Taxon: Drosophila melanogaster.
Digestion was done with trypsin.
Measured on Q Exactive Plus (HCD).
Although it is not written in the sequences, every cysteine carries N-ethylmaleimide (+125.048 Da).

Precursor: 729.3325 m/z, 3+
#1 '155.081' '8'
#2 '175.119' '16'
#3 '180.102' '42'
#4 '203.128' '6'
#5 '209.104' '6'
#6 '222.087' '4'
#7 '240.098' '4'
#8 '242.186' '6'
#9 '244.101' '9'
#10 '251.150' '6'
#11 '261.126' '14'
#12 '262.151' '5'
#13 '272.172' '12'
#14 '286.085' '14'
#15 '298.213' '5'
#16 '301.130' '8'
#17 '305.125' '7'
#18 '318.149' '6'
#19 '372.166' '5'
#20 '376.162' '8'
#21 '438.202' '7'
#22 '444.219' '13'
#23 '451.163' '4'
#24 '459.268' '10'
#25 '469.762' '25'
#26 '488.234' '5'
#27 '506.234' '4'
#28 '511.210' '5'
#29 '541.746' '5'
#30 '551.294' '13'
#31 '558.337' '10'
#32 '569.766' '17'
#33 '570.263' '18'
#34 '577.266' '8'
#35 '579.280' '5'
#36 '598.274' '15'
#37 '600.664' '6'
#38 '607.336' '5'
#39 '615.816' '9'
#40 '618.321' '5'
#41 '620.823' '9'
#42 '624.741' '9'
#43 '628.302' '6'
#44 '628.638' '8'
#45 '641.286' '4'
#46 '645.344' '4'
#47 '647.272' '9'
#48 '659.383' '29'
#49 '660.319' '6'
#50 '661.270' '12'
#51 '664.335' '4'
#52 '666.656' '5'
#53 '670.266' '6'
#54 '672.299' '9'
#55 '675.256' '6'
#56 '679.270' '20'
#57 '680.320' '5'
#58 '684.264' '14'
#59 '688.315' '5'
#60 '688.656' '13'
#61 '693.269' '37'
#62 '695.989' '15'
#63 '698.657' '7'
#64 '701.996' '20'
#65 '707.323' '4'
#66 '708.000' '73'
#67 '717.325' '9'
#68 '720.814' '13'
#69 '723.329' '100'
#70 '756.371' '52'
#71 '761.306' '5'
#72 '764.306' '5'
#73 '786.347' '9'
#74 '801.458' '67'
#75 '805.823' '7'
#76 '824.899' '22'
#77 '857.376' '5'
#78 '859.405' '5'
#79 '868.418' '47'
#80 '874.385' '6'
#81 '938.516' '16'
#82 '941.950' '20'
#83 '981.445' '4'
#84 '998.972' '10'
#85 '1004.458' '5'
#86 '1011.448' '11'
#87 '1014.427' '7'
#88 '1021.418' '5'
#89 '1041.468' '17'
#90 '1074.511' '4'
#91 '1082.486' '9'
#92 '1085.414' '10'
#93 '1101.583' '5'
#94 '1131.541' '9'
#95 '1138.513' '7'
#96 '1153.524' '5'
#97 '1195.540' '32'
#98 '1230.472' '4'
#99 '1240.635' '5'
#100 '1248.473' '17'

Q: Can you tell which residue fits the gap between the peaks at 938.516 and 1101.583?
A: A gap of 163.067 fits tyrosine (Y), residue mass 163.063.

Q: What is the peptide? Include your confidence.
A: [Acetyl]-M[Oxidation]NFSHGSHEYHAATVANVR, probability 0.85

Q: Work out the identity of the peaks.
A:
y1+: 175.119
y4+: 459.268
y5+: 558.337
y6+: 659.383
y8+: 801.458
y9+: 938.516
y9++: 469.762
y10+: 1101.583
y10++: 551.294
y11++: 615.816
y14++: 756.371
y15++: 824.899
y16++: 868.418
y16+++: 579.280
y17++: 941.950
y17+++: 628.302
y18++: 998.972
b3+: 451.163
b5+: 675.256
b9+: 1085.414
b10+: 1248.473
b10++: 624.741
b11++: 693.269
b13++: 764.306
y16-H2O++: 859.405
b2-CH4SO+: 240.098
b2-H2O+: 286.085
b9-CH4SO+: 1021.418
b10-H2O+: 1230.472
b11-H2O++: 684.264
b14-H2O++: 805.823
precursor-CH4SO+++: 708.000
precursor-H2O+++: 723.329
HA internal: 209.104
YH internal: 301.130
FSH internal: 372.166
y17+++ isotope: 628.638